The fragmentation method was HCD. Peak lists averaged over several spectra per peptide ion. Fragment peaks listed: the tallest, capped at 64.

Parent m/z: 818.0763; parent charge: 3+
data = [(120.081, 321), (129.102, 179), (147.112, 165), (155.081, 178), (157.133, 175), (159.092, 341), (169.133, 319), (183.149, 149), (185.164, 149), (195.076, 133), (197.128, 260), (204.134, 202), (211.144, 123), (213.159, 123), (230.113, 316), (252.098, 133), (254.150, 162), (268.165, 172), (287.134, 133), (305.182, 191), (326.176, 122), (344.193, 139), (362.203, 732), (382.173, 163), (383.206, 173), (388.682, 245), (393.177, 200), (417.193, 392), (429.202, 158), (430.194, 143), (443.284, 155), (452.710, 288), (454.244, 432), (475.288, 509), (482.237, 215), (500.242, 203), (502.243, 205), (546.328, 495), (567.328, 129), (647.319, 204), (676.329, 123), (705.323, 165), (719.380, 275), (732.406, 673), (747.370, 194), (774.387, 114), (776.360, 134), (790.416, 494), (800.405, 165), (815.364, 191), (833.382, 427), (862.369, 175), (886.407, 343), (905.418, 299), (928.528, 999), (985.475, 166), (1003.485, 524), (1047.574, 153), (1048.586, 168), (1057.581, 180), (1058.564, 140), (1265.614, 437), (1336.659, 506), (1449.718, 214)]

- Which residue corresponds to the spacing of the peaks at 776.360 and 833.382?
  A residue mass of 57.021, that of glycine (G), matches the observed gap of 57.022.

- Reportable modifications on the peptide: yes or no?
  Yes, this peptide carries nitration on Y14.

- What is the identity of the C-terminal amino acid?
  K, that is, lysine.

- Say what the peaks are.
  [(147.112, "y1"), (204.134, "y2"), (305.182, "y3"), (362.203, "y4"), (475.288, "y5"), (546.328, "y6"), (732.406, "y7"), (928.528, "y9"), (1057.581, "y10"), (1265.614, "y11"), (1336.659, "y12"), (1449.718, "y13"), (230.113, "b2"), (287.134, "b3"), (429.202, "b5"), (500.242, "b6"), (647.319, "b7"), (776.360, "b8"), (833.382, "b9"), (1003.485, "b11"), (129.102, "y1-H2O"), (344.193, "y4-H2O"), (482.237, "b6-H2O"), (815.364, "b9-H2O"), (886.407, "b10-H2O"), (985.475, "b11-H2O"), (169.133, "PV-CO internal"), (185.164, "VI-CO internal"), (197.128, "PV internal"), (213.159, "VI internal"), (326.176, "EPV internal"), (383.206, "PVW internal"), (393.177, "IAY(+44.99) internal"), (454.244, "PVWA internal"), (567.328, "PVWAI internal"), (120.081, "immonium F"), (159.092, "immonium W")]

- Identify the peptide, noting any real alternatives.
  TQGAAAFEGAVIAY(+44.99)EPVWAIGTGK
P(correct): 99%
Next best: nothing close

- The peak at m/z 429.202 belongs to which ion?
  m/z 429.202 represents b5, namely the first 5 residues (TQGAA), charge 1+.

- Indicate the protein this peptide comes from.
  Triosephosphate isomerase (tpiA, P0A858), residues 153 to 176.